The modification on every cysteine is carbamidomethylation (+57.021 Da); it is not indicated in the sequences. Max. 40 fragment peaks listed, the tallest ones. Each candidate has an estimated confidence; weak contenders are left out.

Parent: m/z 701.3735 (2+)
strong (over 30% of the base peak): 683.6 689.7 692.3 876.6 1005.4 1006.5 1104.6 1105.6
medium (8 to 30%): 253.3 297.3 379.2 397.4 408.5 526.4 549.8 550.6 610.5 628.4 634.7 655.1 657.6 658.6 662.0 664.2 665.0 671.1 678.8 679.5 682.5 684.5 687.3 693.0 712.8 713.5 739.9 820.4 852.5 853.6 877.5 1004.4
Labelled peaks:
550.6 y6
713.5 y7 +Y
876.6 y8 +Y
1005.4 y9 +E
1104.6 y10 +V
397.4 b3 +YK(+6)V
526.4 b4 +E
689.7 b5 +Y
852.5 b6 +Y
379.2 b3-H2O
692.3 prec-H2O++
877.5 y8 13C
1006.5 y9 13C
1105.6 y10 13C
Proposed sequence: YK(+6)VEYYPVSGGK(+6)
Confidence in the match: 80%

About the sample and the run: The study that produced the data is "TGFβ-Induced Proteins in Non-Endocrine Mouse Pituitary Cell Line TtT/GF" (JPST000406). In terms of species, the sample is from Mus musculus. Recorded for this sample: strain: TtT/GF; material: cultured cells; silac mix: vehicle (light) and TGFβ (heavy); fraction: fraction 20. Proteolytic enzyme: trypsin. Measurements were performed with LTQ Orbitrap as the instrument. MS2 resolution: low (0.5 m/z tolerance).